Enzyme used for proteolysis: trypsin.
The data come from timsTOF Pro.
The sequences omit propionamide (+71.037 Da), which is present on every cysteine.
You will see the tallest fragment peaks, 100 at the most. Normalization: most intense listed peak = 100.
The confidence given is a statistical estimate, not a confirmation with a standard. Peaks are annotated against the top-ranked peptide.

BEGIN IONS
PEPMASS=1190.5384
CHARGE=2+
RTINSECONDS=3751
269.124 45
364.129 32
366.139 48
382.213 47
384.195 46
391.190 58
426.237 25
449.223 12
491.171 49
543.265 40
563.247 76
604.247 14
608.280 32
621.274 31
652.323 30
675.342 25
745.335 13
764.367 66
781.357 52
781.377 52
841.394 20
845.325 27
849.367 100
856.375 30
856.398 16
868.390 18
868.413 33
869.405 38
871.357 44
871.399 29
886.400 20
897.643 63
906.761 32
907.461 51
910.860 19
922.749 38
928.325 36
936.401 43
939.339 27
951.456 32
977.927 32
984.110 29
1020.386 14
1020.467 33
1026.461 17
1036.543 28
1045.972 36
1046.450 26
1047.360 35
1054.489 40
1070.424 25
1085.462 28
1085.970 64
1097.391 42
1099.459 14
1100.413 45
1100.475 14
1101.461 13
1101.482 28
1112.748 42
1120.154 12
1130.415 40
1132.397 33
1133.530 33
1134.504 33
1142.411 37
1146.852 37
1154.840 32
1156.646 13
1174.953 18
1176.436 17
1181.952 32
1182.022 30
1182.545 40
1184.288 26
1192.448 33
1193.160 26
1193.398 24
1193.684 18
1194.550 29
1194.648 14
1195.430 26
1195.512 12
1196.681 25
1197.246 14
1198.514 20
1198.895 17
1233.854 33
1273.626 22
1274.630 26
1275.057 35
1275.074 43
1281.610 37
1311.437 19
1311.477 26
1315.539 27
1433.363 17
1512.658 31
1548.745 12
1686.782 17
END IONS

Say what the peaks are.
563.247 [y5], 849.367 [y8 +SAQ], 936.401 [y9 +S], 1099.459 [y10 +Y], 1198.514 [y11 +V], 1512.658 [y13 +WQ], 977.927 [y17^2], 1085.462 [y19^2 +TN], 426.237 [b4], 652.323 [b6 +PE], 781.377 [b7 +E], 868.413 [b8 +S], 1054.489 [b9 +W], 1182.545 [b10 +Q], 1281.610 [b11 +V], 856.375 [y15-17^2], 1182.022 [precursor-17^2], 1085.970 [y19^2 iso1]

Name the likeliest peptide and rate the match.
LPTNPEESWQVYSSAQDSEGR, 98%

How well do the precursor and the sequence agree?
Taking 1190.5380 as the calculated m/z, the error equals +0.3 ppm.

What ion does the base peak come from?
m/z 849.367 is assigned as y8, that is, the last 8 residues (SAQDSEGR), charge 1+.